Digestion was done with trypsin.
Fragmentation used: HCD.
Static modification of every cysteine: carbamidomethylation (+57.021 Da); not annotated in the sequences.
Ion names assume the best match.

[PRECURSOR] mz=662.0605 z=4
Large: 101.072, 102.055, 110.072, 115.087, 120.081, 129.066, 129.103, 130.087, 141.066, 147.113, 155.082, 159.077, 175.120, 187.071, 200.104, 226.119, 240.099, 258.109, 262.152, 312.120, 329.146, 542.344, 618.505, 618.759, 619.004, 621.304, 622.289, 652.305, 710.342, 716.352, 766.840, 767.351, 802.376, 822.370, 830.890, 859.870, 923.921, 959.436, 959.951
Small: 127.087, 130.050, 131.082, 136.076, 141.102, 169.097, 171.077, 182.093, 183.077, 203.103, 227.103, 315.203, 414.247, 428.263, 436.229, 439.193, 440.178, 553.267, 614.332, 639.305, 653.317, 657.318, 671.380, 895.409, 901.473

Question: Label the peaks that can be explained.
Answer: {"147.113": "y(1)", "315.203": "y(3)", "542.344": "y(5)", "671.380": "y(6)", "901.473": "y(8)", "716.352": "y(13)++", "802.376": "y(15)++", "830.890": "y(16)++", "895.409": "y(17)++", "923.921": "y(18)++", "959.436": "y(19)++", "200.104": "b(2)", "329.146": "b(3)", "657.318": "b(6)", "129.103": "y(1)-H2O", "130.087": "y(1)-NH3", "822.370": "y(16)-NH3++", "182.093": "b(2)-H2O", "183.077": "b(2)-NH3", "312.120": "b(3)-NH3", "439.193": "b(4)-H2O", "440.178": "b(4)-NH3", "553.267": "b(5)-NH3", "639.305": "b(6)-H2O", "710.342": "b(7)-H2O", "101.072": "a(1)", "240.099": "internal-AGE-H2O", "258.109": "internal-AGE", "102.055": "immonium E"}

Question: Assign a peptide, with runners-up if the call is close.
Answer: QAEQLSAAGEGGDAGRMDTEEARPAK
Assignment confidence: 0.99

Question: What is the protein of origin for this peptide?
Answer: RNA-binding protein PNO1 (PNO1, Q9NRX1), residues 31 to 56.